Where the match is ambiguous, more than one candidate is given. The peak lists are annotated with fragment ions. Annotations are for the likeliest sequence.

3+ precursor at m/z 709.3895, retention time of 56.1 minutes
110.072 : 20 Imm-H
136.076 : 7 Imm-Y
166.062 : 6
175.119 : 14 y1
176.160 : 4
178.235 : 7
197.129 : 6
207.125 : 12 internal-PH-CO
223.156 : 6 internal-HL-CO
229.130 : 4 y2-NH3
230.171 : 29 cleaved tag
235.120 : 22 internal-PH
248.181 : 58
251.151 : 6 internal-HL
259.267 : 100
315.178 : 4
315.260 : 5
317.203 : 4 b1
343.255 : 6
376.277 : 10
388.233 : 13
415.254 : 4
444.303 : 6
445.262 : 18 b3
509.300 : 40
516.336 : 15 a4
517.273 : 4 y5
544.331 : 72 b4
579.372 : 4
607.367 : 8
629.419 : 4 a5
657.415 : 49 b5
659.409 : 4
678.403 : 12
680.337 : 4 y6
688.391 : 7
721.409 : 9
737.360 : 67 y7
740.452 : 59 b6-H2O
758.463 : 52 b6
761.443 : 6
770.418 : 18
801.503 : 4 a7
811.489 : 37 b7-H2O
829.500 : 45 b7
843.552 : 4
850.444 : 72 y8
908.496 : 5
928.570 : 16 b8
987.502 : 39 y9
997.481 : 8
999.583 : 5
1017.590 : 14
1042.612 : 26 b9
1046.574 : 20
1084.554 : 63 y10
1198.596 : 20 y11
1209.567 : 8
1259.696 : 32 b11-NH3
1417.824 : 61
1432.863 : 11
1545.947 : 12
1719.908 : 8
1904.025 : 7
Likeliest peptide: [TMT6plex]-SAGVITAVNPHLGYEAAAR (firm, 99%)
Chemical formula: C91[13C]4H153N26[15N]O28; Monoisotopic mass: 2125.1483 Da; Error: -0.8 ppm; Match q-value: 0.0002; Protein: Aspartate ammonia-lyase (ansB, P26899); Taxon: Bacillus subtilis; Residues the ladder does not order: A2-G3, E15-A18

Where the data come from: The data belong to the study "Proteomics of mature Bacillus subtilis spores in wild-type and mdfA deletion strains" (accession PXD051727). Source species: Bacillus subtilis PY79. Conditions of this sample: strain: PY79; material: mature spores; extract: high pH reversed-phase peptide fraction; fraction: 7. Peptides were generated by digestion with trypsin. Analysis was carried out on Orbitrap Fusion.